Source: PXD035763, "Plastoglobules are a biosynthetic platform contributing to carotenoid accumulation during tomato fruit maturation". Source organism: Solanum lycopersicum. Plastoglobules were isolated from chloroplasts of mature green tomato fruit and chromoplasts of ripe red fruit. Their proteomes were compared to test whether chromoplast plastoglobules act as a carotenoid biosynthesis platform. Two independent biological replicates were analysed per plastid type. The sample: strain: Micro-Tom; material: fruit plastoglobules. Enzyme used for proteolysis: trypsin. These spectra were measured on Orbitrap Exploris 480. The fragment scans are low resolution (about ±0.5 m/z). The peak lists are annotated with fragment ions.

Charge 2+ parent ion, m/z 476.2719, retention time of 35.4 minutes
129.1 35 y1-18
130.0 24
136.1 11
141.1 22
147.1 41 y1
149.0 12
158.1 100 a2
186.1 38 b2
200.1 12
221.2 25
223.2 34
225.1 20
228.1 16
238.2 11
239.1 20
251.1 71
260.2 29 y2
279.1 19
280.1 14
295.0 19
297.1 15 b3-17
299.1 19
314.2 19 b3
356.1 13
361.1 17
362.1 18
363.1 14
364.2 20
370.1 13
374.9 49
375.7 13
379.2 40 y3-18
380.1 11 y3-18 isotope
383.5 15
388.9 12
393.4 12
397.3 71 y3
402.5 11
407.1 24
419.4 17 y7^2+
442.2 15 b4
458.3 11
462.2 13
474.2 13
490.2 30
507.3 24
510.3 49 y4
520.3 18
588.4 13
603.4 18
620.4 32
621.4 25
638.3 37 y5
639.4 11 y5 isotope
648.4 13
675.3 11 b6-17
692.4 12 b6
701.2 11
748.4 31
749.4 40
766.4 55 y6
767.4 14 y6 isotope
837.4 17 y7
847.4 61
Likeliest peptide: NAQQIHIK - 99%
Modifications: none | Formula: C41H70N14O12 | Precursor error: -0.5 ppm | Explained intensity: 41% | Measured neutral mass: 950.529 Da